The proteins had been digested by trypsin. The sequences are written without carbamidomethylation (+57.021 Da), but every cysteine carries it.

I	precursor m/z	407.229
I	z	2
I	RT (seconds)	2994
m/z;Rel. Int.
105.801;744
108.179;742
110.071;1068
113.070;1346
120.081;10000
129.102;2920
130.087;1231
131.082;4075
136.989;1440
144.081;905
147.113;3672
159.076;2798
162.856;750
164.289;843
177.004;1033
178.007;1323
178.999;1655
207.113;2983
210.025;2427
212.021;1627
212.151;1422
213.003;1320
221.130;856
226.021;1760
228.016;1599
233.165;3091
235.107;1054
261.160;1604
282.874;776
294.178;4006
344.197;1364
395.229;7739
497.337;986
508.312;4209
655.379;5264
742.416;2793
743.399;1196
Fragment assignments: 147.11: y1, 294.18: y2, 395.23: y3, 508.31: y4, 655.38: y5, 742.42: y6, 159.08: b2, 129.10: y1-H2O, 130.09: y1-NH3, 131.08: a2, 207.11: int SF-CO, 233.17: int FI-CO, 235.11: int SF, 261.16: int FI, 120.08: imm(F)
Matches:
#1 ASFITFK - confident, 99%
Modifications: none
Molecular formula: C40H60N8O10
Neutral mass: 812.443 Da
Order not shown by the fragments: none